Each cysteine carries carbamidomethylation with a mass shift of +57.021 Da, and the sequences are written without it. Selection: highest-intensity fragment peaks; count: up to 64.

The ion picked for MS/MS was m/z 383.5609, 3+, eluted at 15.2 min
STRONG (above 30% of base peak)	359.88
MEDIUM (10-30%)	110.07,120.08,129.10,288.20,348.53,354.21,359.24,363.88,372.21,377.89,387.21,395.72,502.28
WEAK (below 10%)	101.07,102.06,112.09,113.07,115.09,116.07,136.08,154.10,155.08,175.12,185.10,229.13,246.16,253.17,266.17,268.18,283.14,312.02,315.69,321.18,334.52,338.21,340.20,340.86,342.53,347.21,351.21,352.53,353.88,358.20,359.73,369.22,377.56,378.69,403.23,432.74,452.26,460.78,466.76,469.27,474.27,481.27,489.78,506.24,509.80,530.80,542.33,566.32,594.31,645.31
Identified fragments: prec-NH3 3+ = 377.89 | y3 = 359.24 | b6 2+ = 395.72 | b4-NH3 = 502.28 | b6-NH3 2+ = 387.21 | immonium F = 120.08 | y7 2+ = 432.74 | immonium R-NH3 = 112.09 | y4 = 474.27 | b2-NH3 = 268.18 | b5 2+ = 338.21 | y8 3+ = 340.86 | prec-H2O 3+ = 377.56 | b7 2+ = 452.26 | y2 = 246.16 | y2-NH3 = 229.13 | int(FSRD) = 506.24 | y5 2+ = 315.69
What it could be:
- KRFSRDLRA (prob. 99%)
Modified residues: none
Formula: C49H85N19O13
Calculated monoisotopic mass: 1147.6574 Da
Error: +3.0 ppm
Share of listed intensity explained: 32%
Bond coverage: 6 of 8
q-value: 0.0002
Organism: Macrostomum lignano
Precursor neutral mass: 1147.661 Da
Residues whose order the peaks leave open: F3-S4, R8-A9

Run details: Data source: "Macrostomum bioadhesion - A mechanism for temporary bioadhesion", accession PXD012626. In terms of species, the sample is from Macrostomum lignano. Conditions of this sample: strain: DV1; material: tail tissue; extract: deglycosylated. The enzyme used for digestion was Lys-N. Fragmentation was carried out by HCD, with Q Exactive as the instrument.